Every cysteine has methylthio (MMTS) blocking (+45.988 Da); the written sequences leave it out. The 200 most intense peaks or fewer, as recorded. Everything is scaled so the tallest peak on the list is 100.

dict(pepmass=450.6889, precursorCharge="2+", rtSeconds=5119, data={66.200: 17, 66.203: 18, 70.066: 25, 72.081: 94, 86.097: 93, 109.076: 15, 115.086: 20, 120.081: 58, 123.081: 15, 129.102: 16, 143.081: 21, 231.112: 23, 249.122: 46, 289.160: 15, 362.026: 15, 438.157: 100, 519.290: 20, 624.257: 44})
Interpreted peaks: 72.081 [imm V]; 120.081 [imm F]; 249.122 [a2]; 289.160 [y3]; 438.157 [y4]; 624.257 [y6]
Sequences that fit:
1. EFSVCGGR (prob. 0.90)
Calculated monoisotopic mass: 899.3630 Da
Mass error: +0.3 ppm
Intensity explained: 55%
Backbone bonds with an ion: 3 of 7
Protein: S-formylglutathione hydrolase (YJL068C, P40363)
Location: 6-13
Species: Saccharomyces cerevisiae
Neutral mass: 899.363 Da
Residues the ladder does not order: E1-F2, S3-V4, G6-R8

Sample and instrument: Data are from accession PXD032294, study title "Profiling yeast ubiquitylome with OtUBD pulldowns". This sample is of Saccharomyces cerevisiae origin. The sample: material: whole cell lysate, affinity pulldown eluate; medium: YPD; time: mid-exponential phase. Protein digestion was performed with trypsin. MS instrument: Q Exactive.